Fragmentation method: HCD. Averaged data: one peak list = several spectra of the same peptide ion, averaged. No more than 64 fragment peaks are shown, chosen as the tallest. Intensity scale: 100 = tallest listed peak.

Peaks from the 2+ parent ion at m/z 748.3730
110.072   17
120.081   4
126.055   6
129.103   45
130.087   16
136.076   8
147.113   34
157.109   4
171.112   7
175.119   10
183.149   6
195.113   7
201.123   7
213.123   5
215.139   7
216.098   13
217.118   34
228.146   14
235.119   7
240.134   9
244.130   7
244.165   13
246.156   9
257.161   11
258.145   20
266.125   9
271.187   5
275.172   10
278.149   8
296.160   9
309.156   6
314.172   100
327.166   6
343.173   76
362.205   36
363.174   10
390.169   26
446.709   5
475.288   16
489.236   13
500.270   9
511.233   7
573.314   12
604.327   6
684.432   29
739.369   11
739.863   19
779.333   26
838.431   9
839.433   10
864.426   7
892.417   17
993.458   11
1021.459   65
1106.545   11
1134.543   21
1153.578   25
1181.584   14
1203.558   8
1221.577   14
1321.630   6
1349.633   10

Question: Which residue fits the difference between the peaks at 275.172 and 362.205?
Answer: Observed 87.033, residue mass 87.032, matched to serine (S).

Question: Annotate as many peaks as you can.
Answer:
147.113,y1 +K
275.172,y2 +Q
362.205,y3 +S
475.288,y4 +I
604.327,y5 +E
1153.578,y10
228.146,b2 +RA
343.173,b3 +N[Deamidated]
779.333,b7
390.169,b7++
892.417,b8 +L
446.709,b8++
1021.459,b9 +E
511.233,b9++
1134.543,b10 +I
1221.577,b11 +S
1349.633,b12 +Q
129.103,y1-H2O
130.087,y1-NH3
257.161,y2-H2O
258.145,y2-NH3
1321.630,y12-H2O
1203.558,b11-H2O
864.426,a8
993.458,a9
1106.545,a10
739.369,precursor-H2O++
739.863,precursor-NH3++
201.123,int IS
216.098,int SQ
136.076,immonium Y

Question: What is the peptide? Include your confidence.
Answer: {"RAN[Deamidated]GYSELEISQK": "very high"}

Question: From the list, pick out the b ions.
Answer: b2, b3, b7, b8, b9, b10, b11 and b12.

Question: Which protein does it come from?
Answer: Carboxy-S-adenosyl-L-methionine synthase (cmoA, P76290), residues 186 to 198.

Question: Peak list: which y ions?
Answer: y1, y2, y3, y4, y5 and y10.